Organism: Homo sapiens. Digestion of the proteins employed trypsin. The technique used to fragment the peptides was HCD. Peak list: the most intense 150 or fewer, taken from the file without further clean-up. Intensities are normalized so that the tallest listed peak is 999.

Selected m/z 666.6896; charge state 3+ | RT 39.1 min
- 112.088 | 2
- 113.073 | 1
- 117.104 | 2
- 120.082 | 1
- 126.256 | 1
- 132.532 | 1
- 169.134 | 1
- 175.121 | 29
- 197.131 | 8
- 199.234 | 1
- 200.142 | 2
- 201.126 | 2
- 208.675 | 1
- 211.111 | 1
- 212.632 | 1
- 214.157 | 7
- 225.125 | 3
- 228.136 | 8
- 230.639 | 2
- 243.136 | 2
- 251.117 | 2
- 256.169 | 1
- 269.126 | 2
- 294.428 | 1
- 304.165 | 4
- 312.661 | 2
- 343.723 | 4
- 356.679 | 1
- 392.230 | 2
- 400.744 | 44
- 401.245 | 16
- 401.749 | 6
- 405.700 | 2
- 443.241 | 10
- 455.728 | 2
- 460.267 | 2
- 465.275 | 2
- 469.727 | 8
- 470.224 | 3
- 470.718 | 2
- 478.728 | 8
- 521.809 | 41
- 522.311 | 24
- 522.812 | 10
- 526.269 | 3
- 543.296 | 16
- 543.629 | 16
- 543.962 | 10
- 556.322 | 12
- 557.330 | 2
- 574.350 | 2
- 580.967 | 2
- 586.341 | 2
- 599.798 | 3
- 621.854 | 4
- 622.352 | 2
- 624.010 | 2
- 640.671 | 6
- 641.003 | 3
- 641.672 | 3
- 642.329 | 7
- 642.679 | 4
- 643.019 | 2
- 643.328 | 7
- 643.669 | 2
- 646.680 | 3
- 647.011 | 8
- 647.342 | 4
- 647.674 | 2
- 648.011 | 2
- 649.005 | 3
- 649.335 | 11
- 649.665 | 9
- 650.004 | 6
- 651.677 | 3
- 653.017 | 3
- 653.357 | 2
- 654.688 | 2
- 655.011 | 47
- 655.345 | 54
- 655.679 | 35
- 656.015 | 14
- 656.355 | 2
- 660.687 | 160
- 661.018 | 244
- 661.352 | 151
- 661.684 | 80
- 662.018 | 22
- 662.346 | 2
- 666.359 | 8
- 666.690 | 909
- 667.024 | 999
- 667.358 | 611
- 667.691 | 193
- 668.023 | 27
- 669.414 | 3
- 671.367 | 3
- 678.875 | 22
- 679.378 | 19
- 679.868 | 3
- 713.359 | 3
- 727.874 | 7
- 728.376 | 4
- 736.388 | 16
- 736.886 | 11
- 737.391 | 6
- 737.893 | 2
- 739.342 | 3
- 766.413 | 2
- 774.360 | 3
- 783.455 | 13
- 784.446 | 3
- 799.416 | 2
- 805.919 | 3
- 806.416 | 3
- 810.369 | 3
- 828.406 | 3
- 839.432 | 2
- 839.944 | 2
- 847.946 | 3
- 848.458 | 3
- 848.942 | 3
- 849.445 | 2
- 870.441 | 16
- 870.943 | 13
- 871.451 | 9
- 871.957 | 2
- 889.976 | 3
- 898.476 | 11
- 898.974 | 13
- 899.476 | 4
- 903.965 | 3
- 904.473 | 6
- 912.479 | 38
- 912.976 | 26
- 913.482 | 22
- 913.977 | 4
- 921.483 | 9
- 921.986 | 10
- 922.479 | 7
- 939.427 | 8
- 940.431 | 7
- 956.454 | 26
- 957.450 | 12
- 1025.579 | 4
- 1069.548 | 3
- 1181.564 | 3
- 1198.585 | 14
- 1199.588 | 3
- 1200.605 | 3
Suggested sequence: QLERDNAELENLIRER (near certain)
Calculated mass: 1997.0290 Da
Precursor error: +9.0 ppm
Backbone bonds with an ion: 13 of 15
Measured neutral mass: 1997.047 Da
Stretches of unproven order: Q1-E3
Annotated peaks: {"112.088": "imm(R-NH3)", "175.121": "y1", "200.142": "NL-CO internal", "214.157": "a2", "225.125": "b2-NH3", "228.136": "NL internal", "230.639": "y3^2", "243.136": "LE internal", "304.165": "y2", "312.661": "b5-H2O^2", "343.723": "y5^2", "392.230": "y6-NH3^2", "400.744": "y6^2", "401.245": "y6^2+i", "401.749": "y6^2+2i", "405.700": "b7-NH3^2", "443.241": "y3-NH3", "460.267": "y3", "465.275": "y7^2", "469.727": "b8-H2O^2", "470.224": "b8-H2O^2+i", "478.728": "b8^2", "521.809": "y8^2", "522.311": "y8^2+i", "522.812": "y8^2+2i", "526.269": "b9-H2O^2", "543.296": "y13^3", "543.629": "y13^3+i", "543.962": "y13^3+2i", "556.322": "y4-NH3", "557.330": "y4-NH3+i", "586.341": "y9^2", "599.798": "b10^2", "621.854": "y10^2", "622.352": "y10^2+i", "642.329": "b5", "660.687": "p-H2O^3", "661.018": "p-NH3^3", "661.352": "p-NH3^3+i", "661.684": "p-NH3^3+2i", "662.018": "p-NH3^3+3i", "666.690": "p^3", "667.024": "p^3+i", "667.358": "p^3+2i", "667.691": "p^3+3i", "669.414": "y5-NH3", "678.875": "y11^2", "679.378": "y11^2+i", "713.359": "b12^2", "727.874": "y12-NH3^2", "728.376": "y12-NH3^2+i", "736.388": "y12^2", "736.886": "y12^2+i", "737.391": "y12^2+2i", "737.893": "y12^2+3i", "739.342": "b6-NH3", "783.455": "y6-NH3", "805.919": "y13-NH3^2", "806.416": "y13-NH3^2+i", "839.432": "b14-NH3^2", "847.946": "b14^2", "870.441": "y14-NH3^2", "870.943": "y14-NH3^2+i", "871.451": "y14-NH3^2+2i", "871.957": "y14-NH3^2+3i", "903.965": "b15-NH3^2", "912.479": "b15^2", "912.976": "b15^2+i", "913.482": "b15^2+2i", "913.977": "b15^2+3i", "939.427": "b8-NH3", "940.431": "b8-NH3+i", "956.454": "b8", "957.450": "b8+i", "1025.579": "y8-NH3", "1069.548": "b9", "1181.564": "b10-NH3", "1198.585": "b10", "1199.588": "b10+i"}